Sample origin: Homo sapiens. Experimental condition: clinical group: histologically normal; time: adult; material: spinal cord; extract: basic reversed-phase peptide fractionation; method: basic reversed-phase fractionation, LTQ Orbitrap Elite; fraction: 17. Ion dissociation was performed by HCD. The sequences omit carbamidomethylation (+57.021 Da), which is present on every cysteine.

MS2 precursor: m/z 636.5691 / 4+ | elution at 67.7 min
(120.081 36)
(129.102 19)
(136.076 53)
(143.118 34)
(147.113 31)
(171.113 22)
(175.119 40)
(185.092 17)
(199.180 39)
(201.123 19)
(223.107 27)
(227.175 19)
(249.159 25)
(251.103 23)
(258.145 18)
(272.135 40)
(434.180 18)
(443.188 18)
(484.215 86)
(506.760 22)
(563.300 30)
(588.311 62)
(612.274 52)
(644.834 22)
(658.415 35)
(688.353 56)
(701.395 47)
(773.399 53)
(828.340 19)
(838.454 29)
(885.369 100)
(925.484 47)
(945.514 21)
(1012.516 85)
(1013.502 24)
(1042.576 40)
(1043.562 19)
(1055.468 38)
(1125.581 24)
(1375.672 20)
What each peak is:
mz,ion
175.12,y1
588.31,y5
701.40,y6
838.45,y7
925.48,y8
1012.52,y9
506.76,y9(2+)
563.30,y10(2+)
644.83,y11(2+)
688.35,y12(2+)
773.40,y14(2+)
272.14,b2
484.22,b4
612.27,b5
828.34,b7
885.37,b8
443.19,b8(2+)
1055.47,b10
434.18,b8-18(2+)
143.12,internal GL-28
171.11,internal GL
201.12,internal LS
223.11,internal SY-28
251.10,internal SY
258.15,internal GLS
136.08,imm. Y
Candidate sequences:
1) RDPDQTDGLGLSYLSSHIANVER, 99%
Chemical formula: C107H171N33O39 | Theoretical neutral mass: 2542.2412 Da | Cleavages seen: 16 of 22 | Protein match: Gelsolin (GSN, P06396) | Protein's organism: Homo sapiens | Observed mass: 2542.247 Da